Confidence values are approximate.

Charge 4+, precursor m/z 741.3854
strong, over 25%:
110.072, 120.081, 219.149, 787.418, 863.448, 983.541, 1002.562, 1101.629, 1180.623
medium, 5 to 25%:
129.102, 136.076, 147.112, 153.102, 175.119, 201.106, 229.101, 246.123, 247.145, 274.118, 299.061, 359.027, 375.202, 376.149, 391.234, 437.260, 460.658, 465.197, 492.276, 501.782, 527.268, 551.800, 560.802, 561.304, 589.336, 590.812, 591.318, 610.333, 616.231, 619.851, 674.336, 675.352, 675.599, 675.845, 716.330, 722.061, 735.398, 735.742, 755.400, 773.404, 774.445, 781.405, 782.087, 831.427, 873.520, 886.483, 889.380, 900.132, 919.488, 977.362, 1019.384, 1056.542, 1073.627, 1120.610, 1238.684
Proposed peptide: FVQPMPGEGLRPSLPTQAHTTQPTPFK
Match confidence: 90%
Elemental formula: C134H208N36O38S
Calculated mass: 2961.5171 Da
Share of listed intensity explained: 35%
Neutral mass: 2961.512 Da
Annotation: H immonium (110.072) | F immonium (120.081) | y1-H2O (129.102) | y1 (147.112) | a2 (219.149) | b2 (247.145) | b3 (375.202) | y3 (391.234) | y4 (492.276) | y5 (589.336) | PGEGLR internal (610.333) | b14++ (755.400) | y22+++ (787.418) | y24+++ (863.448) | y8 (919.488) | y9 (1056.542) | y22++ (1180.623)

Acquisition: In terms of species, the sample is from Homo sapiens. The fragmentation method was HCD.